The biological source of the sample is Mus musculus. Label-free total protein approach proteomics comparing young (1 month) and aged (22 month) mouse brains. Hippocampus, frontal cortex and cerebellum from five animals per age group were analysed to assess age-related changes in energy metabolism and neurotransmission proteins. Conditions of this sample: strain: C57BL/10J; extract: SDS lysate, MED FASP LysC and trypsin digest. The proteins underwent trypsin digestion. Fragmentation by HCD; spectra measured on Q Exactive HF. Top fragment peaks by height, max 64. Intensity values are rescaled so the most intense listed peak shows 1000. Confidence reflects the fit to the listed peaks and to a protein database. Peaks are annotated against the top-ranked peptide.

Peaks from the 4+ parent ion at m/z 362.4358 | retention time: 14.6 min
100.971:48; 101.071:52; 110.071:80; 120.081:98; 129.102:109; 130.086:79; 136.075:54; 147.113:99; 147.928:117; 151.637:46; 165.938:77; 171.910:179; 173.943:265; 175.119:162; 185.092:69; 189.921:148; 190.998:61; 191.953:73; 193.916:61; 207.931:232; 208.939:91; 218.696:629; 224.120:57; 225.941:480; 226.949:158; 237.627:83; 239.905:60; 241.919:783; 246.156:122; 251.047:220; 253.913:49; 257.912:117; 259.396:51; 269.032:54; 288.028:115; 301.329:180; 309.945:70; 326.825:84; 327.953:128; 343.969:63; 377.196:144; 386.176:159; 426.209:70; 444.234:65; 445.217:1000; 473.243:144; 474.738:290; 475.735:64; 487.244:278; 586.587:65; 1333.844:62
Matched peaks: 175.12 -> y1, 237.63 -> y4^2, 246.16 -> y2, 377.20 -> y3, 386.18 -> internal GGRD, 426.21 -> y12^3, 445.22 -> y13^3, 474.74 -> y9^2, 487.24 -> b10^2
Peptide call: LGGRDSRSGSPMAR 99%
Molecular formula: C56H99N23O20S; Theoretical neutral mass: 1445.7157 Da; Mass error: -1.1 ppm; Explained intensity: 29%; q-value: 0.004; Precursor neutral mass: 1445.714 Da